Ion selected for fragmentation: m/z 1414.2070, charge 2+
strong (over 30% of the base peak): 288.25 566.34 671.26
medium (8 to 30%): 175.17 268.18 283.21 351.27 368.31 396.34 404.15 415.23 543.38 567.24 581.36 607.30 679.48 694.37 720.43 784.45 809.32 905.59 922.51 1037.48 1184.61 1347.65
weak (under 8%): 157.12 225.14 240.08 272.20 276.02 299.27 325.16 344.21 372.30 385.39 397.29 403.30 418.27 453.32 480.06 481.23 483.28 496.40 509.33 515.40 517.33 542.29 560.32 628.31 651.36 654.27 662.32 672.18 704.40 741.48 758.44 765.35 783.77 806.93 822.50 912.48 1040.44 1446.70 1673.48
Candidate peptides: {"[+26.0157]-LQM[+15.9949]QQLQQNNIVYFDLDKYDIR": "90%"}
PTMs: an acetaldehyde adduct on the N-terminus and oxidation on M3
Precursor error: -0.6 ppm
Intensity explained: 60%
Backbone bonds with an ion: 18 of 21
Marked peaks: y2 = 288.25, b5 = 671.26, y4 = 566.34, b2 = 268.18, b3 = 415.23, y5 = 694.37, b6 = 784.45, y7 = 922.51, y8 = 1037.48, b4 = 543.38, y1 = 175.17, y9 = 1184.61, y6 = 809.32, y10 = 1347.65, y4 iso1 = 567.24, b7 = 912.48, b5-NH3 = 654.27, a2 = 240.08, y1-H2O = 157.12, y11 = 1446.70, b5 iso1 = 672.18, b8 = 1040.44, y3 = 403.30, a4 = 515.40

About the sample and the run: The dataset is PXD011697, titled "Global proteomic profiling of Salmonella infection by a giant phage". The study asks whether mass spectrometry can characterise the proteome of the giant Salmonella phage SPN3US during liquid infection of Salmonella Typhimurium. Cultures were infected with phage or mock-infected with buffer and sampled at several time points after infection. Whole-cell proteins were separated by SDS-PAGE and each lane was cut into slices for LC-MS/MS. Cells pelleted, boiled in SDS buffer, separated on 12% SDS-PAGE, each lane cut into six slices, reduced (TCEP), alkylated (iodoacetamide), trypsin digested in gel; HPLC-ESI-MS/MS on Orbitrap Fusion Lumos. Recorded for this sample: organism: Salmonella enterica serovar Typhimurium; material: cells; medium: M9CA medium with glucose. Proteolytic enzyme: trypsin. Run on Orbitrap Fusion Lumos. Fragments were measured at unit resolution, so match them within 0.5 m/z.